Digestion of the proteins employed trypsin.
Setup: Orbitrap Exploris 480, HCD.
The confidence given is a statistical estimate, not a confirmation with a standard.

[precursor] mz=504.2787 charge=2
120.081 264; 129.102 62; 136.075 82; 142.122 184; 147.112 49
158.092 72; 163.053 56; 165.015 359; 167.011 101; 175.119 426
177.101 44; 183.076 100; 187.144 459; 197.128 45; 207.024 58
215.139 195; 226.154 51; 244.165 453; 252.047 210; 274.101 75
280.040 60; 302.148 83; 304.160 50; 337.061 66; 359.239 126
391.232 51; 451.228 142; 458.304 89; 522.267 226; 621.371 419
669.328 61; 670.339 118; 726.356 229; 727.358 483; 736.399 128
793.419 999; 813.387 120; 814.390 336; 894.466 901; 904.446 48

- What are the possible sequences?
  ITGDYVLAR [confident]

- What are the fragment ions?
  Imm-Y at 136.075, y1-NH3 at 158.092, y1 at 175.119, a2 at 187.144, b2-H2O at 197.128, b2 at 215.139, a3 at 244.165, TGD internal at 274.101, y3 at 359.239, y4 at 458.304, y5 at 621.371, y6 at 736.399, y7 at 793.419, y8 at 894.466

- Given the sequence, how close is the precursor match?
  theoretical_mz=504.2796; error=-1.9 ppm.